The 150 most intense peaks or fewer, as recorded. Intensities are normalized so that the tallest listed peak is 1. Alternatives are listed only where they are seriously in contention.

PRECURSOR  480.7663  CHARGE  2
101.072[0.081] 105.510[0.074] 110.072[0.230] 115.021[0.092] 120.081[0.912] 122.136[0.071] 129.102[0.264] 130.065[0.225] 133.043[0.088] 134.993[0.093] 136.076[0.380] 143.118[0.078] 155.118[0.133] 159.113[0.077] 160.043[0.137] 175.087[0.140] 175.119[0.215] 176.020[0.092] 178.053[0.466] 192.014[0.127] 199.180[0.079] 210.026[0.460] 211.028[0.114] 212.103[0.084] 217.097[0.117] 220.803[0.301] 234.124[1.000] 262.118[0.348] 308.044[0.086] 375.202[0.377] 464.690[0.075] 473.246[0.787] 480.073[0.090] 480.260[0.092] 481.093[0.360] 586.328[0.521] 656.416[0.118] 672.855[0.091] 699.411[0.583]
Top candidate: NFILPGGSR 0.99
Precursor mass error: -0.9 ppm | Bond coverage: 4 of 8 | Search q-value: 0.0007 | Observed mass: 959.518 Da | Order not fixed by the main ion series: N1-F2, P5-S8
Ion assignments: 120.08 imm. F, 175.12 y1+, 212.10 PGG internal, 234.12 a2+, 262.12 b2+, 375.20 b3+, 473.25 y5+, 586.33 y6+, 699.41 y7+

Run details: Protease used: trypsin. The instrument used was Orbitrap Fusion. The software merged each recognised isotope cluster into one peak at charge 1.